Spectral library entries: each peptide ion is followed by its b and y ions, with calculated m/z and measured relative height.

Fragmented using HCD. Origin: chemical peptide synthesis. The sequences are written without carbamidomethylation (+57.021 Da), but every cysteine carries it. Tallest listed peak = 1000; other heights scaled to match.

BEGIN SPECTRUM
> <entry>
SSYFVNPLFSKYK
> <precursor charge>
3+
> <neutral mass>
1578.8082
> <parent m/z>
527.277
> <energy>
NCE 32
picco 147.113 int. 81 y1
picco 175.071 int. 420 b2
picco 310.176 int. 195 y2
picco 336.689 int. 40 y5 2+
picco 338.135 int. 132 b3
picco 393.231 int. 8 y6 2+
picco 438.271 int. 97 y3
picco 441.758 int. 443 y7 2+
picco 485.203 int. 115 b4
picco 498.779 int. 273 y8 2+
picco 525.303 int. 296 y4
picco 548.313 int. 130 y9 2+
picco 584.271 int. 51 b5
picco 621.848 int. 221 y10 2+
picco 672.372 int. 918 y5
picco 698.314 int. 85 b6
picco 703.379 int. 116 y11 2+
picco 717.359 int. 11 b12 2+
picco 746.895 int. 23 y12 2+
picco 785.456 int. 163 y6
picco 795.367 int. 19 b7
picco 882.508 int. 1000 y7
picco 996.551 int. 517 y8
picco 1095.620 int. 235 y9
picco 1242.688 int. 39 y10
END SPECTRUM

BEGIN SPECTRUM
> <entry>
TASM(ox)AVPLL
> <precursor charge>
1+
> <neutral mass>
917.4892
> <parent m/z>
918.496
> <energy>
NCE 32
picco 173.092 int. 31 b2
picco 245.186 int. 63 y2
picco 260.124 int. 49 b3
picco 342.239 int. 464 y3
picco 407.159 int. 227 b4
picco 441.307 int. 82 y4
picco 478.197 int. 1000 b5
picco 577.265 int. 343 b6
picco 674.318 int. 20 b7
picco 787.402 int. 13 b8
END SPECTRUM

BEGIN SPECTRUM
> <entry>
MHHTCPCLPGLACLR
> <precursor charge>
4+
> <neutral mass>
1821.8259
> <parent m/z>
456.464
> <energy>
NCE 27
picco 175.119 int. 249 y1
picco 260.139 int. 125 y4 2+
picco 288.203 int. 206 y2
picco 382.652 int. 56 b6 2+
picco 393.718 int. 384 y7 2+
picco 448.234 int. 625 y3
picco 462.667 int. 656 b7 2+
picco 519.209 int. 423 b8 2+
picco 519.271 int. 1000 y4
picco 567.736 int. 71 b9 2+
picco 596.246 int. 361 b10 2+
picco 632.355 int. 249 y5
picco 667.244 int. 192 b5
picco 689.376 int. 571 y6
picco 786.429 int. 357 y7
picco 924.327 int. 109 b7
picco 1037.411 int. 256 b8
END SPECTRUM

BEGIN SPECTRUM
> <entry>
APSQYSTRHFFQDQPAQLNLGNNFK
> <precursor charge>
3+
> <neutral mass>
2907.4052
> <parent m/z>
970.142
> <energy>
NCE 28
picco 147.113 int. 71 y1
picco 169.097 int. 142 b2
picco 408.224 int. 110 y3
picco 579.289 int. 172 y5
picco 588.283 int. 156 b10 2+
picco 608.328 int. 214 y11 2+
picco 661.817 int. 210 b11 2+
picco 692.373 int. 130 y6
picco 725.847 int. 301 b12 2+
picco 783.360 int. 987 b13 2+
picco 806.416 int. 246 y7
picco 847.390 int. 1000 b14 2+
picco 895.916 int. 115 b15 2+
picco 919.500 int. 280 y8
picco 931.434 int. 214 b16 2+
picco 995.464 int. 221 b17 2+
picco 1028.491 int. 159 b9
picco 1047.558 int. 142 y9
picco 1052.006 int. 153 b18 2+
picco 1175.559 int. 116 b10
picco 1181.588 int. 160 y20 2+
picco 1215.648 int. 730 y11
picco 1263.120 int. 112 y21 2+
picco 1343.707 int. 141 y12
END SPECTRUM

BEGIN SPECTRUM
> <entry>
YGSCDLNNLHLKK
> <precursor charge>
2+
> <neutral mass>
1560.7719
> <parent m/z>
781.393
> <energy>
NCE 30
picco 147.113 int. 477 y1
picco 221.092 int. 473 b2
picco 275.208 int. 836 y2
picco 308.124 int. 269 b3
picco 388.292 int. 459 y3
picco 525.351 int. 793 y4
picco 583.182 int. 388 b5
picco 627.835 int. 477 y10 2+
picco 638.435 int. 104 y5
picco 671.351 int. 1000 y11 2+
picco 696.266 int. 91 b6
picco 699.862 int. 837 y12 2+
picco 708.340 int. 299 b12 2+
picco 752.478 int. 371 y6
picco 866.521 int. 768 y7
picco 979.605 int. 785 y8
picco 1037.436 int. 86 b9
picco 1094.632 int. 780 y9
picco 1174.495 int. 297 b10
picco 1254.662 int. 307 y10
picco 1287.579 int. 338 b11
picco 1341.694 int. 87 y11
END SPECTRUM

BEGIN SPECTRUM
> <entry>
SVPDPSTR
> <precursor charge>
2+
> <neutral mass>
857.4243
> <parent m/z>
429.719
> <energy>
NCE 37
picco 175.119 int. 59 y1
picco 187.108 int. 37 b2
picco 230.629 int. 65 y4 2+
picco 276.167 int. 13 y2
picco 336.669 int. 17 y6 2+
picco 363.199 int. 49 y3
picco 460.251 int. 1000 y4
picco 575.278 int. 55 y5
picco 672.331 int. 47 y6
END SPECTRUM

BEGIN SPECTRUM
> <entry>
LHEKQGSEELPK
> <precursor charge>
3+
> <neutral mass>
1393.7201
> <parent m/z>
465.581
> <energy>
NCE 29
picco 147.113 int. 232 y1
picco 244.166 int. 655 y2
picco 251.150 int. 799 b2
picco 318.677 int. 87 b5 2+
picco 351.687 int. 33 y6 2+
picco 357.250 int. 149 y3
picco 380.193 int. 150 b3
picco 380.198 int. 150 y7 2+
picco 390.704 int. 33 b7 2+
picco 455.225 int. 100 b8 2+
picco 486.292 int. 78 y4
picco 508.275 int. 190 y9 2+
picco 508.288 int. 190 b4
picco 519.746 int. 484 b9 2+
picco 572.796 int. 1000 y10 2+
picco 576.288 int. 479 b10 2+
picco 615.335 int. 140 y5
picco 641.325 int. 764 y11 2+
picco 702.367 int. 105 y6
picco 759.388 int. 346 y7
picco 887.447 int. 116 y8
picco 1038.485 int. 95 b9
picco 1151.569 int. 39 b10
END SPECTRUM

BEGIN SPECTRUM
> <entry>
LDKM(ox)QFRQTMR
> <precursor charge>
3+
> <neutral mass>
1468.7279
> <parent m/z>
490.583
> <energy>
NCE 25
picco 175.119 int. 161 y1
picco 229.118 int. 204 b2
picco 357.213 int. 44 b3
picco 468.242 int. 176 b7 2+
picco 557.268 int. 604 y8 2+
picco 621.316 int. 934 y9 2+
picco 678.829 int. 1000 y10 2+
END SPECTRUM